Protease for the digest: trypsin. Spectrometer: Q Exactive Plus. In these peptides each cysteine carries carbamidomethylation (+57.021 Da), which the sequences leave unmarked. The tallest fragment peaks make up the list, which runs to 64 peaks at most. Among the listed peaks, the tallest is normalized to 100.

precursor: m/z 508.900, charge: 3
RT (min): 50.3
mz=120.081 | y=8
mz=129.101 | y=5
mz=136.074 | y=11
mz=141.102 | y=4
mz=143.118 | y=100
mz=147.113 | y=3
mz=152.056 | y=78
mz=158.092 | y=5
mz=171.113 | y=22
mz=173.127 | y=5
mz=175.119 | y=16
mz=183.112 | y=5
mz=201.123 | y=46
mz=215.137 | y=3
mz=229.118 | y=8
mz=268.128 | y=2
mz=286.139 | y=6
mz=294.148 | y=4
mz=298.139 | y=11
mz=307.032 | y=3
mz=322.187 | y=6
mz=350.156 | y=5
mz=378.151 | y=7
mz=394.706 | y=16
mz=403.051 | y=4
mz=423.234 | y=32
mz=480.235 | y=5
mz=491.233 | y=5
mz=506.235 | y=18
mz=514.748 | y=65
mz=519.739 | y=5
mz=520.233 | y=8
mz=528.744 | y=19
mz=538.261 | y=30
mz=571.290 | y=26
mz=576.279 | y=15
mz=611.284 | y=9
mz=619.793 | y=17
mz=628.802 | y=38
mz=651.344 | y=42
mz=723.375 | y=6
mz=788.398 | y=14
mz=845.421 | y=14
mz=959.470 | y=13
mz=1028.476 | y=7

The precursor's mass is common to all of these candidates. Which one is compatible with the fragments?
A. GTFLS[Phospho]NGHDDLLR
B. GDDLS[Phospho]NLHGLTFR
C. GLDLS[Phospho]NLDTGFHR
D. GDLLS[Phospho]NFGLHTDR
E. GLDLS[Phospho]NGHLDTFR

Choice E, GLDLS[Phospho]NGHLDTFR. Match counts for b and y ions: 1 for A, 3 for B, 6 for C, 5 for D and 12 for E.

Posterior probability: 0.99
Fragment matches: 143.12 is a2, 514.75 is y9-H3PO4^2+, 201.12 is int LD-CO, 651.34 is y5, 628.80 is y11-H3PO4^2+, 423.23 is y3, 538.26 is y4, 571.29 is y10-H3PO4^2+, 171.11 is b2, 394.71 is y6^2+, 175.12 is y1, 788.40 is y6, 845.42 is y7, 959.47 is y8, 120.08 is imm F, 229.12 is int LD, 286.14 is b3, 322.19 is y2, 480.24 is y8^2+, 158.09 is y1-NH3, 268.13 is b3-H2O